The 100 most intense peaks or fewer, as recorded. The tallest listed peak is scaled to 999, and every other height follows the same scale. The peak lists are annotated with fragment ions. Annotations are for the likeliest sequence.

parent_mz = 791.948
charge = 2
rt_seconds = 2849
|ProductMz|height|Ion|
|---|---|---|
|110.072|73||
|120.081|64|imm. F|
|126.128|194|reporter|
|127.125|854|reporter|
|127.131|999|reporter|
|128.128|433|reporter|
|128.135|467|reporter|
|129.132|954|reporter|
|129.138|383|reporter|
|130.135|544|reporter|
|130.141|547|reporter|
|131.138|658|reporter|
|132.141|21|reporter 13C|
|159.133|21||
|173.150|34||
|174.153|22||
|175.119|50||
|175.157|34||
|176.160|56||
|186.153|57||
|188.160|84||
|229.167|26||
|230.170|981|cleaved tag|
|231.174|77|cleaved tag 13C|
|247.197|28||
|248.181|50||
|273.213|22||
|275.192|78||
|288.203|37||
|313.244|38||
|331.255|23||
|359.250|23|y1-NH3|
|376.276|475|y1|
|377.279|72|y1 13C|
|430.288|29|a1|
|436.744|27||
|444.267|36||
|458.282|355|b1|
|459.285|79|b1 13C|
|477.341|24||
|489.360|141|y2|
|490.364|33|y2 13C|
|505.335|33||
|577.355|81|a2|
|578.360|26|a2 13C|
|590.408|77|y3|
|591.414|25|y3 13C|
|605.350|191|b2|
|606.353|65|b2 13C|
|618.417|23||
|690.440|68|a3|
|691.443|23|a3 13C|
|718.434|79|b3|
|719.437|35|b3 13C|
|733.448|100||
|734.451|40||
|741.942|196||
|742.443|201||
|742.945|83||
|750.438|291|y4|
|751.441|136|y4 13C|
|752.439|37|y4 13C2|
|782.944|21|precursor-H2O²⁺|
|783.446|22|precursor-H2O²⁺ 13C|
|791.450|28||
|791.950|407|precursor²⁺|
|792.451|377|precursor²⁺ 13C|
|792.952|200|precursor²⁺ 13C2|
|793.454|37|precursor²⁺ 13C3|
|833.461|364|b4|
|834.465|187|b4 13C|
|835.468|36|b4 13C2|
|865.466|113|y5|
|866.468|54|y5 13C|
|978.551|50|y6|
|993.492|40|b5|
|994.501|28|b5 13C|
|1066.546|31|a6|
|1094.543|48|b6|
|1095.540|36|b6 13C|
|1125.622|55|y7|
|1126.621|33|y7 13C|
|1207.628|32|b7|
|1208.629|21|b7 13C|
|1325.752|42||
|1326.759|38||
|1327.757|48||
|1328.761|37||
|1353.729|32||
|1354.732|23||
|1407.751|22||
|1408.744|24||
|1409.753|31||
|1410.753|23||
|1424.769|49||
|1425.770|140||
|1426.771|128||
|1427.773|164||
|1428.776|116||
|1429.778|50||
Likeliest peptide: (tmt)-K(succ)FIDC(cam)TLK(tmt) (90%)
Mods: a TMT 6/10/11-plex tag on the N-terminus, succinylation on K1, carbamidomethylation on C5 and a TMT 6/10/11-plex tag on K8
Bonds covered: 7 of 7
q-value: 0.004
Protein: Kelch-like protein 41 (Klhl41, A2AUC9)
Position in protein: 31-38
Precursor neutral mass: 1581.881 Da
Order taken from the database: none

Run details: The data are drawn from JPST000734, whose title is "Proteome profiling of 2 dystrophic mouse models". Material from Mus musculus was analysed. Sample conditions: strain: C57BL/6 background; material: tibialis anterior muscle; health: mixed: healthy and Duchenne muscular dystrophy models; multiplexed genotypes: wild type, mdx, mdx52 (3 mice each); fraction: IEF fraction 37. Digestion was done with trypsin. Spectra from Q Exactive, fragmentation method HCD.